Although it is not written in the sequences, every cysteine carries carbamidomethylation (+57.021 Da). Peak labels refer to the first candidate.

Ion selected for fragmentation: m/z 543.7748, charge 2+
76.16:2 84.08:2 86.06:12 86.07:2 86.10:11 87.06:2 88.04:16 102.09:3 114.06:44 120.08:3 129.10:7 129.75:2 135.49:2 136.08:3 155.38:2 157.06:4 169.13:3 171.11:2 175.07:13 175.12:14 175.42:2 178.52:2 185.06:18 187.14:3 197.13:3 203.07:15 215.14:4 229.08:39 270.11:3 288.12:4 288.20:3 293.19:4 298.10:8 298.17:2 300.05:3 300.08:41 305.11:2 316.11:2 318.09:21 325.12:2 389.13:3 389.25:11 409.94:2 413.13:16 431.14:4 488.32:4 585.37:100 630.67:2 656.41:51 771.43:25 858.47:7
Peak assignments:
- 585.37: y5
- 656.41: y6
- 114.06: b1
- 300.08: internal-DSD-H2O
- 229.08: b2
- 771.43: y7
- 318.09: internal-DSD
- 185.06: internal-DS-H2O
- 413.13: b4-H2O
- 88.04: Imm-D
- 203.07: internal-DS
- 175.12: y1
- 175.07: internal-DS-CO
- 86.06: a1
- 86.10: Imm-L/I
- 389.25: y3
- 298.10: b3-H2O
- 858.47: y8
- 288.12: a3
- 293.19: y5++
- 431.14: b4
- 488.32: y4
- 215.14: internal-TL
- 288.20: y2
- 187.14: internal-TL-CO
- 197.13: internal-PV
- 389.13: internal-DSDA
- 169.13: internal-PV-CO
- 298.17: internal-PVT
- 316.11: b3
Top hit: [Acetyl]-ADSDAPVTLR
Est. probability: 0.99
Alternatives: nothing close
Chemical formula: C45H75N13O18 | Precursor error: -0.2 ppm | Explained intensity: 91% | Backbone bonds with an ion: 9 of 9 | Source protein: 40S ribosomal protein S24 (BJF96_g5231, A0A2J8E0P6) | Protein positions: 2-11 | Precursor neutral mass: 1085.535 Da | Residues the ladder does not order: none

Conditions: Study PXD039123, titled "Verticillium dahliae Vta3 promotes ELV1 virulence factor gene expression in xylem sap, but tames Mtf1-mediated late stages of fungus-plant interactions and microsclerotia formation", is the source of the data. Taxon: Verticillium dahliae JR2. Mycelium grown 5 days in potato dextrose medium; protein extraction, GFP-Trap agarose pull-down, chloroform-methanol extraction, trypsin digest with RapiGest, StageTip cleanup; nanoLC-MS/MS on Q Exactive HF (HCD), MaxQuant/Perseus label-free analysis. Digestion protease: trypsin. The experiment used Q Exactive HF as its mass spectrometer. Note that fragments of known charge are reported as if singly charged.